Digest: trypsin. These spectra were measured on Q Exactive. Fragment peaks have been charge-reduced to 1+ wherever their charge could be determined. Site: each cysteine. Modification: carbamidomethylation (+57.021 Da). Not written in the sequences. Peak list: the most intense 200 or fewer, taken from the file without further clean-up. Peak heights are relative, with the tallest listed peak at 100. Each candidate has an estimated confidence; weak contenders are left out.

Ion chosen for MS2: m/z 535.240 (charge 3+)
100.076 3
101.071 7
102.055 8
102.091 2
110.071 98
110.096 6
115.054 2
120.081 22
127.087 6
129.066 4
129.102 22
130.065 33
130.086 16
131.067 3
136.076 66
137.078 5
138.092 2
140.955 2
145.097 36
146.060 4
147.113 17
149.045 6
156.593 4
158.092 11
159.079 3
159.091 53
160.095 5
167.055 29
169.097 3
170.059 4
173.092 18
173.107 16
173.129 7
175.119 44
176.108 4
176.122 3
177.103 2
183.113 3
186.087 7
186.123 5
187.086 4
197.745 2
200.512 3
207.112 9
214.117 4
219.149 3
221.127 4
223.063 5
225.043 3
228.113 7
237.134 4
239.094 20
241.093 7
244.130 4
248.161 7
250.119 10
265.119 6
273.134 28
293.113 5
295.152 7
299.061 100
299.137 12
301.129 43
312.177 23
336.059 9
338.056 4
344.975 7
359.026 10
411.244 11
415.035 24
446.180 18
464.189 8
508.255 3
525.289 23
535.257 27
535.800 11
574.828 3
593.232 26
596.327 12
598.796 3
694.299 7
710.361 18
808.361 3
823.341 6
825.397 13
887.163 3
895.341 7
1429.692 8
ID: HYYEWDNANVHR
Reliability: 99%
Chemical formula: C72H94N22O21
Calculated mass: 1602.6964 Da
Bonds covered: 10 of 11
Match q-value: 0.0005
Precursor neutral mass: 1602.698 Da
Order not shown by the fragments: H1-Y2
Explained peaks:
102.055 → immonium E
110.071 → immonium H
136.076 → immonium Y
137.078 → immonium Y M+1
156.593 → y2²⁺
158.092 → y1-NH3
159.091 → immonium W
160.095 → immonium W M+1
175.119 → y1
176.122 → y1 M+1
186.087 → NA internal
186.123 → NV-CO internal
214.117 → NV internal
237.134 → VH internal
265.119 → YE-CO internal
273.134 → a2
293.113 → YE internal
295.152 → y2-NH3
301.129 → b2
312.177 → y2
411.244 → y3
446.180 → b3-H2O
464.189 → b3
508.255 → y4-NH3
525.289 → y4
593.232 → b4
596.327 → y5
710.361 → y6
808.361 → y7-NH3
825.397 → y7